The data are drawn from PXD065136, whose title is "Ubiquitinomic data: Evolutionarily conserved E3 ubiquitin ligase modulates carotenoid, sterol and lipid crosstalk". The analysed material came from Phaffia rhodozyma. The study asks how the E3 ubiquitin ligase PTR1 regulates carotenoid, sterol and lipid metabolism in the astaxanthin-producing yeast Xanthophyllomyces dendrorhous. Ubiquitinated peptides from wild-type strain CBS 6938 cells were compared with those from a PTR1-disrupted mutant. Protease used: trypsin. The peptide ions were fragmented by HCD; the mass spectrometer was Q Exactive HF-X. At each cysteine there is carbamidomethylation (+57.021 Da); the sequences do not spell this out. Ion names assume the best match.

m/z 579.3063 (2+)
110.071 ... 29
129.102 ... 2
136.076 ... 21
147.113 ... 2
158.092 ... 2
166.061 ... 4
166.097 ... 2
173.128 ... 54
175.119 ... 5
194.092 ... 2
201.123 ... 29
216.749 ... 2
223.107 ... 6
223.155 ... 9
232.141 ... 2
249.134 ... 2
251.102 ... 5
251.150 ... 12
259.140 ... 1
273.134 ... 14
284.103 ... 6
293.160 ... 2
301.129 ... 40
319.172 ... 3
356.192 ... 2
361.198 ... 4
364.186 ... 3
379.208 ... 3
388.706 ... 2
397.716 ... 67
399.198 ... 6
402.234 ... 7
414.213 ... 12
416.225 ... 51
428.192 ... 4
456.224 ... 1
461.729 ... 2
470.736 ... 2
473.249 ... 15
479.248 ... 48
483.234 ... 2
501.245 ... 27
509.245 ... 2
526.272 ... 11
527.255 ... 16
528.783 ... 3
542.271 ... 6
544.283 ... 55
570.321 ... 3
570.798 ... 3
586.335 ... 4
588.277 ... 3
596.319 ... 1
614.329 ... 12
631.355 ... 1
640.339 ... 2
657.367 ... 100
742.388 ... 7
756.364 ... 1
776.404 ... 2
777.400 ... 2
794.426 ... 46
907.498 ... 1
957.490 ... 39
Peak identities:
ion	m/z
y1	175.119
y2	232.141
y3	319.172
y4	416.225
y5	544.283
y6	657.367
y7	794.426
y7 2+	397.716
y8	957.490
y8 2+	479.248
y9 2+	528.783
b2	201.123
b3	364.186
b4	501.245
b5	614.329
b6	742.388
y1-NH3	158.092
y4-NH3	399.198
y5-H2O	526.272
y5-NH3	527.255
y6-NH3	640.339
y7-NH3	777.400
y8-NH3 2+	470.736
b4-H2O	483.234
b5-H2O	596.319
a2	173.128
a4	473.249
a5	586.335
precursor-NH3 2+	570.798
int HI-CO	223.155
int HI	251.150
int YH-CO	273.134
int YH	301.129
int HIQ	379.208
int YHI	414.213
int YHIQ	542.271
H immonium	110.071
Y immonium	136.076
Top hit: TVYHIQPSGR (confident)
Modified residues: none
Formula: C51H80N16O15
Theoretical neutral mass: 1156.5989 Da
Precursor mass error: -0.7 ppm
Backbone bonds with an ion: 9 of 9
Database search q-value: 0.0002
Organism: Phaffia rhodozyma